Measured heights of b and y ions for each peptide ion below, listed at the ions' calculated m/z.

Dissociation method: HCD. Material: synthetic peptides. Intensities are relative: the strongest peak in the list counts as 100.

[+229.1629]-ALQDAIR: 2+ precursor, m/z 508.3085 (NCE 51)
175.119  100% "y1"
288.203  7% "y2"
301.207  71% "b1"
359.240  43% "y3"
414.291  48% "b2"
474.267  4% "y4"
542.350  22% "b3"
602.326  2% "y5"
657.377  76% "b4"
715.410  2% "y6"
728.414  4% "b5"

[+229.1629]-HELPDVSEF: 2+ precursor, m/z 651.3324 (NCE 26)
166.086  13% "y1"
295.129  8% "y2"
367.229  3% "b1"
382.161  12% "y3"
411.221  48% "b5(2+)"
460.756  49% "b6(2+)"
496.272  13% "b2"
504.272  32% "b7(2+)"
568.793  38% "b8(2+)"
609.356  100% "b3"
693.309  25% "y6"
706.409  2% "b4"
821.435  48% "b5"
920.504  77% "b6"
1007.536  44% "b7"
1136.578  17% "b8"

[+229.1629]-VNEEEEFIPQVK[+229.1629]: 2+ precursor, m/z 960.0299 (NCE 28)
329.239  13% "b1"
376.276  25% "y1"
443.282  5% "b2"
475.344  8% "y2"
572.324  7% "b3"
603.403  1% "y3"
700.456  100% "y4"
701.367  6% "b4"
813.540  10% "y5"
830.409  8% "b5"
1089.651  5% "y7"
1106.520  26% "b7"
1218.693  6% "y8"
1219.604  60% "b8"
1347.736  4% "y9"
1444.716  4% "b10"
1476.778  2% "y10"
1543.784  4% "b11"
1590.821  4% "y11"

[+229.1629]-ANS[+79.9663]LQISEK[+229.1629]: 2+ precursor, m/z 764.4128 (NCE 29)
301.207  60% "b1"
376.276  90% "y1"
415.250  59% "b2"
505.318  30% "y2"
582.249  7% "b3"
592.350  100% "y3"
705.434  63% "y4"
823.391  24% "b5"
833.493  38% "y5"
936.475  19% "b6"
946.577  53% "y6"
1113.575  5% "y7"

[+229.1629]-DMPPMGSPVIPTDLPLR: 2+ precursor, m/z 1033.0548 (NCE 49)
175.119  25% "y1"
288.203  1% "y2"
345.197  100% "b1"
385.256  13% "y3"
476.238  19% "b2"
498.340  43% "y4"
573.290  9% "b3"
613.367  2% "y5"
670.343  1% "b4"
801.384  2% "b5"
811.467  6% "y7"
858.405  2% "b6"
924.551  1% "y8"
945.437  3% "b7"
1120.672  3% "y10"
1492.819  1% "y14"

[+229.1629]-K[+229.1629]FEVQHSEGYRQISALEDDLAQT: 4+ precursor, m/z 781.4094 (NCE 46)
120.066  30% "y1"
248.124  13% "y2"
294.218  10% "b1(2+)"
367.752  13% "b2(2+)"
409.913  2% "b6(3+)"
432.273  100% "b3(2+)"
438.924  3% "b7(3+)"
481.807  43% "b4(2+)"
481.938  2% "b8(3+)"
500.945  6% "b9(3+)"
545.837  74% "b5(2+)"
587.428  22% "b1"
607.333  17% "b11(3+)"
614.366  22% "b6(2+)"
650.020  11% "b12(3+)"
657.882  11% "b7(2+)"
687.714  9% "b13(3+)"
716.725  33% "b14(3+)"
722.403  9% "b8(2+)"
734.497  8% "b2"
740.404  17% "b15(3+)"
750.914  9% "b9(2+)"
778.099  4% "b16(3+)"
821.113  3% "b17(3+)"
832.446  9% "b10(2+)"
859.455  4% "b18(3+)"
863.539  33% "b3"
897.797  3% "b19(3+)"
910.496  8% "b11(2+)"
962.608  15% "b4"
974.526  4% "b12(2+)"
1031.068  4% "b13(2+)"
1074.584  10% "b14(2+)"
1090.666  19% "b5"
1110.102  6% "b15(2+)"
1288.679  4% "b18(2+)"

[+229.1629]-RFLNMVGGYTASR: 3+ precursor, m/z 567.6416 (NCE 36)
175.119  80% "y1"
193.639  7% "b1(2+)"
262.151  6% "y2"
333.188  6% "y3"
380.737  32% "b4(2+)"
386.271  5% "b1"
434.236  18% "y4"
446.257  33% "b5(2+)"
495.791  23% "b6(2+)"
524.302  11% "b7(2+)"
552.813  22% "b8(2+)"
597.299  5% "y5"
634.345  20% "b9(2+)"
654.321  15% "y6"
684.868  15% "b10(2+)"
711.342  100% "y7"
720.387  8% "b11(2+)"
760.467  21% "b4"
810.410  29% "y8"
891.507  11% "b5"

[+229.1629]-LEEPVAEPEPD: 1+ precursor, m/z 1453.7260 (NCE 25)
231.098  3% "y2"
343.254  2% "b1"
457.193  5% "y4"
472.297  6% "b2"
586.235  1% "y5"
601.339  20% "b3"
698.392  2% "b4"
797.461  23% "b5"
853.394  11% "y8"
868.498  24% "b6"
982.436  2% "y9"
997.540  100% "b7"
1094.593  2% "b8"
1223.636  26% "b9"
1320.688  2% "b10"

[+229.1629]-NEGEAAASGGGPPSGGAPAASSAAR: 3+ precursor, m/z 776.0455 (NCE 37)
175.119  22% "y1"
246.156  5% "y2"
344.213  9% "b1"
404.225  6% "y4"
473.256  10% "b2"
491.257  10% "y5"
530.277  5% "b3"
550.278  14% "y13(2+)"
562.294  9% "y6"
598.805  72% "y14(2+)"
659.320  38% "b4"
730.384  100% "y8"
801.394  55% "b6"
858.443  25% "y10"
872.431  36% "b7"
915.464  35% "y11"
959.463  16% "b8"
1002.496  30% "y12"
1016.485  8% "b9"
1073.506  25% "b10"
1099.549  75% "y13"
1130.528  64% "b11"
1196.602  22% "y14"
1253.623  4% "y15"

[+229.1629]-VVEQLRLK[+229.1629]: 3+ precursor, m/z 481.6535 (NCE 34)
245.184  4% "y2(2+)"
323.234  5% "y3(2+)"
329.239  26% "b1"
376.276  77% "y1"
379.776  11% "y4(2+)"
428.307  38% "b2"
443.805  95% "y5(2+)"
477.800  61% "b6(2+)"
489.360  100% "y2"
508.327  11% "y6(2+)"
534.342  6% "b7(2+)"
557.350  77% "b3"
557.861  49% "y7(2+)"
685.408  44% "b4"
798.492  7% "b5"
1114.715  3% "y7"

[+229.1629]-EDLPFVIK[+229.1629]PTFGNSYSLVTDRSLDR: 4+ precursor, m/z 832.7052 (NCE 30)
175.119  51% "y1"
323.685  54% "y5(2+)"
359.213  5% "b1"
474.240  32% "b2"
490.262  2% "y4"
587.324  17% "b3"
700.931  100% "b8(2+)"
762.408  17% "y18(3+)"
791.895  5% "y14(2+)"
800.102  10% "y19(3+)"
865.429  5% "y15(2+)"
873.516  5% "b11(2+)"
902.026  2% "b12(2+)"
914.499  20% "y22(3+)"
930.513  15% "b6"
946.853  5% "b21(3+)"
952.194  29% "y23(3+)"
964.479  66% "y17(2+)"
990.536  5% "y24(3+)"
1002.564  5% "b14(2+)"
1043.597  7% "b7"
1051.901  59% "b24(3+)"
1127.612  5% "b16(2+)"
1143.108  5% "y18(2+)"
1199.650  7% "y19(2+)"
1341.725  17% "b20(2+)"

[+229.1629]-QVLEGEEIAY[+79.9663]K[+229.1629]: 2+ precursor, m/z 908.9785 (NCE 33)
358.229  100% "b1"
376.276  49% "y1"
457.297  86% "b2"
570.381  54% "b3"
619.305  33% "y2"
690.343  49% "y3"
699.424  65% "b4"
756.445  12% "b5"
803.427  27% "y4"
885.488  30% "b6"
932.469  15% "y5"
1014.531  37% "b7"
1061.512  8% "y6"
1118.533  47% "y7"
1127.615  24% "b8"
1198.652  16% "b9"
1247.576  15% "y8"
1360.660  27% "y9"
1441.681  8% "b10"
1459.728  20% "y10"

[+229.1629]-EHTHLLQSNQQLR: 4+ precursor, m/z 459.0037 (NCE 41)
175.119  62% "y1"
288.203  29% "y2"
299.163  5% "b3(2+)"
359.213  11% "b1"
367.693  100% "b4(2+)"
416.262  21% "y3"
424.235  51% "b5(2+)"
480.777  10% "b6(2+)"
496.272  26% "b2"
544.320  16% "y4"
544.806  3% "b7(2+)"
597.319  36% "b3"
658.363  5% "y5"
734.378  20% "b4"
847.462  5% "b5"
960.546  2% "b6"

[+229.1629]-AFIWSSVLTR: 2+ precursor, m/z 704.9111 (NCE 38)
175.119  96% "y1"
276.167  14% "y2"
301.207  100% "b1"
389.251  10% "y3"
448.276  87% "b2"
488.319  6% "y4"
561.360  70% "b3"
575.351  9% "y5"
662.383  21% "y6"
747.439  20% "b4"
834.471  14% "b5"
848.462  34% "y7"
921.503  26% "b6"
961.547  21% "y8"
1020.572  14% "b7"
1108.615  25% "y9"
1133.656  7% "b8"
1234.703  6% "b9"